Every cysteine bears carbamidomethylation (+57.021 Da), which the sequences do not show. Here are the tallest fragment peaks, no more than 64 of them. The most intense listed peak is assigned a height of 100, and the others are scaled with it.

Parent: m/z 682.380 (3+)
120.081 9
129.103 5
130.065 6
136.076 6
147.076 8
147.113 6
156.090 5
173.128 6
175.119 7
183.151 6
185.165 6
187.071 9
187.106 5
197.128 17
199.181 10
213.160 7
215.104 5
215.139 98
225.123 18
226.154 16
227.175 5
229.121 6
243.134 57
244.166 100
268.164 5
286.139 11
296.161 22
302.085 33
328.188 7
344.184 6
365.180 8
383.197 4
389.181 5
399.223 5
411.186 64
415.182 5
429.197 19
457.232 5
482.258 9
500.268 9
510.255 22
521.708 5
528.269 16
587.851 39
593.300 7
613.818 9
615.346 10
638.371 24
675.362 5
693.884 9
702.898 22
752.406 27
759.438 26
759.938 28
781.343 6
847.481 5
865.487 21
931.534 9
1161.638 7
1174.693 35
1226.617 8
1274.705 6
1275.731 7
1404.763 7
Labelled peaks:
- 147.113: y1+
- 244.166: y2+
- 615.346: y7+
- 752.406: y8+
- 865.487: y9+
- 1174.693: y12+
- 587.851: y12++
- 1275.731: y13+
- 638.371: y13++
- 702.898: y14++
- 759.438: y15++
- 243.134: b2+
- 429.197: b4+
- 528.269: b5+
- 129.103: y1-H2O+
- 226.154: y2-H2O+
- 847.481: y9-H2O+
- 225.123: b2-H2O+
- 296.161: b3-H2O+
- 411.186: b4-H2O+
- 510.255: b5-H2O+
- 215.139: a2+
- 500.268: a5+
- 185.165: internal VI-CO
- 187.071: internal AD
- 187.106: internal DV-CO
- 213.160: internal VI
- 215.104: internal DV
- 268.164: internal GIP
- 286.139: internal ADV
- 328.188: internal DVI
- 344.184: internal IET
- 399.223: internal LADV
- 457.232: internal DVIE
- 759.938: y15++ iso1
Peptide candidates: {"ELADVIETPLVLHGGSGIPK": "99%"}
Calculated monoisotopic mass: 2044.1205 Da; Intensity explained: 77%; Protein: Fructose-1,6-bisphosphate aldolase, class II (BSQ49_08535, A0A3Q8CKL4); Residues: 195-214; Protein's organism: Liquorilactobacillus hordei; Residues whose order the peaks leave open: E1-L2, A3-D4, P9-V11, G14-I18

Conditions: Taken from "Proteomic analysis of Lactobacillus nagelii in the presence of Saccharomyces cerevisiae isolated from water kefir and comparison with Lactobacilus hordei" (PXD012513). Proteolytic enzyme: trypsin. Precursors were fragmented using HCD; instrument: Q Exactive HF.